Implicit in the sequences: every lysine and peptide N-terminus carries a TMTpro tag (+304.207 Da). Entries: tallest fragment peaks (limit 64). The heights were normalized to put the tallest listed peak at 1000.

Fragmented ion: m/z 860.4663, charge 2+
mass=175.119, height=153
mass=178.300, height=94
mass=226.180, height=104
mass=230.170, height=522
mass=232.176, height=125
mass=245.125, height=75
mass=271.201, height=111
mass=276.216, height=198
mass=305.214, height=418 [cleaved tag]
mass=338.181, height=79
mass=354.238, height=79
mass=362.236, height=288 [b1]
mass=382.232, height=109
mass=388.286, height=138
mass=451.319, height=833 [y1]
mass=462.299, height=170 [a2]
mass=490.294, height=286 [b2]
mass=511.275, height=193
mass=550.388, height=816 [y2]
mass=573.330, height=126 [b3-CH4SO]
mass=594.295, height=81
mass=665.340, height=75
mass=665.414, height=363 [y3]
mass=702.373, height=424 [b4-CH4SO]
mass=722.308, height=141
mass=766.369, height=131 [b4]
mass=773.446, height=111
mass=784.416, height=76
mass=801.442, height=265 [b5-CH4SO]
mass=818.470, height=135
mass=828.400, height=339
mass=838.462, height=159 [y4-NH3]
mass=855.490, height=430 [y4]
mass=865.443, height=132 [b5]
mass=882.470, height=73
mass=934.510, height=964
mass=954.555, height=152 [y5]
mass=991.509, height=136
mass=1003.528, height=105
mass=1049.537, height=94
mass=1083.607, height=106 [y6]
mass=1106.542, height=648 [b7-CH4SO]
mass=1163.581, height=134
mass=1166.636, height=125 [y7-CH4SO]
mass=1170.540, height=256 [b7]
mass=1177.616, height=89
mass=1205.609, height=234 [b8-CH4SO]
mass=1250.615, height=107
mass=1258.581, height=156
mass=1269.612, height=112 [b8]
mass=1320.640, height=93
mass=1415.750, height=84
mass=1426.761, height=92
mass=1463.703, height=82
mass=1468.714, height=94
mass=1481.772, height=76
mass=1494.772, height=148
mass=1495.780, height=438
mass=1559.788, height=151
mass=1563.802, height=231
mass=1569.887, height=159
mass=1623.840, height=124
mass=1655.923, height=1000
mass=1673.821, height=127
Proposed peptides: {"GQM[Oxidation]EVW[Trp->Kynurenin]DVK": "probable, 90%"}
Theoretical neutral mass: 1718.9159 Da | Mass error: +1.3 ppm | Share of listed intensity explained: 46% | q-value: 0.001 | Source protein: Eukaryotic translation initiation factor 2A (Eif2a, Q8BJW6) | Position in protein: 339-347 | Order not fixed by the main ion series: none

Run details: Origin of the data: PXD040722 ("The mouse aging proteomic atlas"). Sampled organism(s): Mus musculus. Sample details: strain: C57BL/6J; genotype: wild type; mixed in run: ages 6, 15, 24 and 30 months. Digestion protease: trypsin. The instrument in this experiment was Orbitrap Fusion Lumos.